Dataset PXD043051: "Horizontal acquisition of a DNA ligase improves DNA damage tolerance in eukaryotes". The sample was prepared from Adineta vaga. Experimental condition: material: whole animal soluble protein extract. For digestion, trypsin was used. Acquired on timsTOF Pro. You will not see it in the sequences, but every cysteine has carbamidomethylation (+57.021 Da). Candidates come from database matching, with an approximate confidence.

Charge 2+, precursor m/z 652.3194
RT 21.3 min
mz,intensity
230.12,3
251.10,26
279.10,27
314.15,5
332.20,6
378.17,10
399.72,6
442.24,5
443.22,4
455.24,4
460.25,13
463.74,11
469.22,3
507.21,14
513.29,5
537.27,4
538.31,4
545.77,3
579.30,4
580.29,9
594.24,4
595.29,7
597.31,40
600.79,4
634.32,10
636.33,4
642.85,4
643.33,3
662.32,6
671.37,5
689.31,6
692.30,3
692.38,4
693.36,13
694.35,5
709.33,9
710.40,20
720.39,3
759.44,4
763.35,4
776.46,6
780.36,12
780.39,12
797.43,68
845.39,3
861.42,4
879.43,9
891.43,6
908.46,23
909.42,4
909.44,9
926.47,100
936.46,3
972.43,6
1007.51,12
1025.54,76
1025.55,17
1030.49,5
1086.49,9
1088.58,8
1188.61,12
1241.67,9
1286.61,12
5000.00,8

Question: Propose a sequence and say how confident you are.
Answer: DYVESLHQNAK (very strong, 99%)

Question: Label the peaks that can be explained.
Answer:
  332.20 y3 +NAK
  460.25 y4 +Q
  597.31 y5 +H
  710.40 y6 +L
  797.43 y7 +S
  926.47 y8 +E
  463.74 y8++
  1025.54 y9 +V
  1188.61 y10 +Y
  279.10 b2 +DY
  378.17 b3 +V
  507.21 b4 +E
  594.24 b5 +S
  972.43 b8 +LHQ
  1086.49 b9 +N
  442.24 y4-H2O
  443.22 y4-NH3
  580.29 y5-NH3
  693.36 y6-NH3
  780.39 y7-NH3
  908.46 y8-H2O
  909.44 y8-NH3
  689.31 b6-H2O
  251.10 a2
  314.15 int. QNA

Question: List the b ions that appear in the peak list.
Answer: b2, b3, b4, b5, b8 and b9.